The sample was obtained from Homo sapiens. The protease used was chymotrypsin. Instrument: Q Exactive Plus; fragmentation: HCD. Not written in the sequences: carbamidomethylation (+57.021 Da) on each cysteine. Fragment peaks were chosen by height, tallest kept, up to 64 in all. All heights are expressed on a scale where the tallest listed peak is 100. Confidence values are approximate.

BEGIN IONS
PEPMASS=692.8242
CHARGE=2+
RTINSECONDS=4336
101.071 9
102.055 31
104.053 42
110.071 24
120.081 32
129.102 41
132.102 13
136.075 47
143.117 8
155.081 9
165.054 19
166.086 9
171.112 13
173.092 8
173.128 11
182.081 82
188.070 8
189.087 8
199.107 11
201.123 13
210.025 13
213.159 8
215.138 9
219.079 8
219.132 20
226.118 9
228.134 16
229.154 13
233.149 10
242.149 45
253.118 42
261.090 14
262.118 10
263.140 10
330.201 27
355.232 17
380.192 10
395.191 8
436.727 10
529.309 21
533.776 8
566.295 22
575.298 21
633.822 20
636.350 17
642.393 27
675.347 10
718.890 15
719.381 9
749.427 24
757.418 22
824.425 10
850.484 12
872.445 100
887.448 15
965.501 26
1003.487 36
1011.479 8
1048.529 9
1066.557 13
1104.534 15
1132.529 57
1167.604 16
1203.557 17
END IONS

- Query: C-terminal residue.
  Y = tyrosine.

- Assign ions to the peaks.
  182.081: y1; 253.118: y2; 529.309: b5; 642.393: b6; 757.418: b7; 872.445: b8; 436.727: b8++; 1003.487: b9; 1132.529: b10; 1203.557: b11; 1104.534: a10; 102.055: imm. E; 104.053: imm. M; 136.075: imm. Y

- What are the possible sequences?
  RISTAIDDMEAY, very strong

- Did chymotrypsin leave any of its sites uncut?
  No site was missed.